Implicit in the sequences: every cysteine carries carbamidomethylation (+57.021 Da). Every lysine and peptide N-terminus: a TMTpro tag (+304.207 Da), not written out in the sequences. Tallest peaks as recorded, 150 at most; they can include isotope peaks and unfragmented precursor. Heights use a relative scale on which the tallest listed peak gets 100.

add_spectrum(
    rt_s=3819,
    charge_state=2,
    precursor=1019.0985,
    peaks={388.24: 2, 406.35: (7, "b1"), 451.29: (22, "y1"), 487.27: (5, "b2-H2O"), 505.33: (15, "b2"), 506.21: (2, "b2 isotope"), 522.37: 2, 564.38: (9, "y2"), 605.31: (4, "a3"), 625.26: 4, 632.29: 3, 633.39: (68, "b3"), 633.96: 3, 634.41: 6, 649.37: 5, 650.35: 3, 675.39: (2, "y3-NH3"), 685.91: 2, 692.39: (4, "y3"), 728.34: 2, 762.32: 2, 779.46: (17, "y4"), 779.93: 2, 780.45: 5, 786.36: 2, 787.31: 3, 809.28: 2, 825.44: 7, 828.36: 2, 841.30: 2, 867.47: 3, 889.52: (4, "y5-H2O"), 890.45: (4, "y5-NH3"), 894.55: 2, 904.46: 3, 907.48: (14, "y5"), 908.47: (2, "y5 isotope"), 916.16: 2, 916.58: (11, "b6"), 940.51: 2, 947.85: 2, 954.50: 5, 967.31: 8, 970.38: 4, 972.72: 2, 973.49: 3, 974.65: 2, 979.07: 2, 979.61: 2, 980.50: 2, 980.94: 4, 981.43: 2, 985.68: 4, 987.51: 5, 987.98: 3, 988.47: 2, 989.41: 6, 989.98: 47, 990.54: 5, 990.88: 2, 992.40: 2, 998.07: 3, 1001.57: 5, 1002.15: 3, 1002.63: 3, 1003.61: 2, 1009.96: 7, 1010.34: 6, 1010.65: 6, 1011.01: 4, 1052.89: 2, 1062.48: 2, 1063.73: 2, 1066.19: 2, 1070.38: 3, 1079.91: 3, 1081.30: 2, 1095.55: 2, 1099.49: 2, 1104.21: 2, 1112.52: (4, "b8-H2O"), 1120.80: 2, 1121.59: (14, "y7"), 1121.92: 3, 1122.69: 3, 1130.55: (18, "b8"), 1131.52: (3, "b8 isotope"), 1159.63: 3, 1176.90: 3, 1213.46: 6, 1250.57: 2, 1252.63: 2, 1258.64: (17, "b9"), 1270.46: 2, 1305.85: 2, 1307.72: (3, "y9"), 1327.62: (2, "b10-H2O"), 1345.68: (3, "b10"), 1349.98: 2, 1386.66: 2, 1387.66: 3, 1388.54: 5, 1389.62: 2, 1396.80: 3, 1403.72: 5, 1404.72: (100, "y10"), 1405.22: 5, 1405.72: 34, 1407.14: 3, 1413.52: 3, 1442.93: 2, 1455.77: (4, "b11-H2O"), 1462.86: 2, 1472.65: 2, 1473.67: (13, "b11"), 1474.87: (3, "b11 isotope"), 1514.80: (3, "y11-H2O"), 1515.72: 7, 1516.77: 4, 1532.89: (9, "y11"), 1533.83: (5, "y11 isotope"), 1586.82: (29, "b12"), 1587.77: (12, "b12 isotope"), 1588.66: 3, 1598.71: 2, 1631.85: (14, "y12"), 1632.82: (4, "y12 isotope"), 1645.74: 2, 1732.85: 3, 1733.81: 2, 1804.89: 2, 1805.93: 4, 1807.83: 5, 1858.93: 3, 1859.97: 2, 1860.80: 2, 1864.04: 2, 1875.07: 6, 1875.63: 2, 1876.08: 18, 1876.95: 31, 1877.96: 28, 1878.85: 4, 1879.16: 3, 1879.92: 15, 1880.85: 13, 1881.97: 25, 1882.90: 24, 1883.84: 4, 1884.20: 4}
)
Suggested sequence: TVQPGETIQSQIK [0.99]
Theoretical neutral mass: 2036.1763 Da | Matched intensity: 44% | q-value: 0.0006

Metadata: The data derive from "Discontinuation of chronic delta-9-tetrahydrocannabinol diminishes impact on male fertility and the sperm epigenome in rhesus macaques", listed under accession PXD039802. The sample was taken from Macaca mulatta. Sample conditions: run type: fraction series; material: seminal fluid; mixed conditions: pre-THC, moderate THC, heavy THC and post-discontinuation samples plus pooled reference. Peptides were generated by digestion with trypsin. Spectra from Orbitrap Fusion. Expect fragment mass errors of up to 0.5 m/z.